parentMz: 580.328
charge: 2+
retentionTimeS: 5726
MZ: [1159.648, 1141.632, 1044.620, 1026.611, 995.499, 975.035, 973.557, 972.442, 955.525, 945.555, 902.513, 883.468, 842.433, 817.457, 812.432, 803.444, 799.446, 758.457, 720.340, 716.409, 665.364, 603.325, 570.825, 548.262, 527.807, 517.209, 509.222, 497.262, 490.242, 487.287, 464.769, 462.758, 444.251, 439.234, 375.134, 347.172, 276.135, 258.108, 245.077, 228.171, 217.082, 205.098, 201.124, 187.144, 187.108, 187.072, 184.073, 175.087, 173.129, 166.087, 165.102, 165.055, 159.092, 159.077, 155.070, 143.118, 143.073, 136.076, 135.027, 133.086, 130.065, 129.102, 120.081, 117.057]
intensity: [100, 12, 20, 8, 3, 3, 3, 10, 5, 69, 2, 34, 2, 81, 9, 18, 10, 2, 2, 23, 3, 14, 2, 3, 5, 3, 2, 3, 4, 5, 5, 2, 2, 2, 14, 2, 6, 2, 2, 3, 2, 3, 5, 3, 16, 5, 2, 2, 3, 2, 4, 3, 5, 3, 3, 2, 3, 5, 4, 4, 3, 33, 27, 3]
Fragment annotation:
205.098,y_1
490.242,y_3
603.325,y_4
716.409,y_5
817.457,y_6
945.555,y_7
1044.620,y_8
799.446,y_6-H2O
464.769,y_7-NH3²⁺
1026.611,y_8-H2O
187.108,a_2
1159.648,precursor
228.171,internal-VK
159.092,imm(W)
Rank 1: DVKTLLREW
Confidence: 99%
Modified residues: none; Molecular formula: C53H86N14O15; Monoisotopic mass: 1158.6397 Da; Explained intensity: 56%; Bond coverage: 7 of 8; Measured neutral mass: 1158.641 Da

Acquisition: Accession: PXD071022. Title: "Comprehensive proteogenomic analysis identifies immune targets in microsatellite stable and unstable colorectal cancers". Material from Homo sapiens was analysed. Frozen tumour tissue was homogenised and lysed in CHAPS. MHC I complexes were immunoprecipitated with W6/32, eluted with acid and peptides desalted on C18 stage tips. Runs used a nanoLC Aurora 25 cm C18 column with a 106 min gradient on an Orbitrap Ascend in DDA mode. Experimental condition: material: primary tumor tissue (large intestine); clinical group: colorectal adenocarcinoma; extract: HLA class I peptides (W6/32 immunoprecipitation). Digestion enzyme: none used. The spectra were recorded on Orbitrap Ascend.